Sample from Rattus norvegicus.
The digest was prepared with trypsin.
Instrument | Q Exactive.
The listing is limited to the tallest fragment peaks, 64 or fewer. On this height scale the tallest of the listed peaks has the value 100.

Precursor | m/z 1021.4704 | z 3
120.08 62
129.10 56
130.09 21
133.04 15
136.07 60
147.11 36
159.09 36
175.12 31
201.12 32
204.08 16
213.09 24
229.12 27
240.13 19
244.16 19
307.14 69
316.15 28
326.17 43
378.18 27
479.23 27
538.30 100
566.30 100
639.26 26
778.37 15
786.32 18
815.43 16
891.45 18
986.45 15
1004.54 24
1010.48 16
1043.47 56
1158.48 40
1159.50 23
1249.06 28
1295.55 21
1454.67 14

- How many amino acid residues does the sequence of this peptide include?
  The peptide has 26 residues.

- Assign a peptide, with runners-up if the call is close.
  LDSLHPDLIYNVSWNHN(deam)GSLFC(cam)TAC(cam)K
Est. probability: 99%

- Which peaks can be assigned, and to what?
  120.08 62 imm(F)
129.10 56 y1-H2O
130.09 21 y1-NH3
133.04 15 imm(C(cam))
136.07 60 imm(Y)
147.11 36 y1
159.09 36 imm(W)
175.12 31 unknown
201.12 32 a2
204.08 16 unknown
213.09 24 PD internal
229.12 27 b2
240.13 19 unknown
244.16 19 unknown
307.14 69 y2
316.15 28 b3
326.17 43 PDL internal
378.18 27 y3
479.23 27 y4
538.30 100 a5
566.30 100 b5
639.26 26 y5
778.37 15 b7
786.32 18 y6
815.43 16 unknown
891.45 18 b8
986.45 15 y8
1004.54 24 b9
1010.48 16 b17 2+
1043.47 56 y9
1158.48 40 y10
1159.50 23 unknown
1249.06 28 y21 2+
1295.55 21 y11
1454.67 14 unknown

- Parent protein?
  Coronin-1B (Coro1b, O89046), residues 171 to 196.

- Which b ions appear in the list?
  b2, b3, b5, b7, b8, b9 and b17.

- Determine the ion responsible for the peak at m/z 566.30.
  m/z: 566.30 | Ion: b5 | Description: the first 5 residues (LDSLH), charge 1+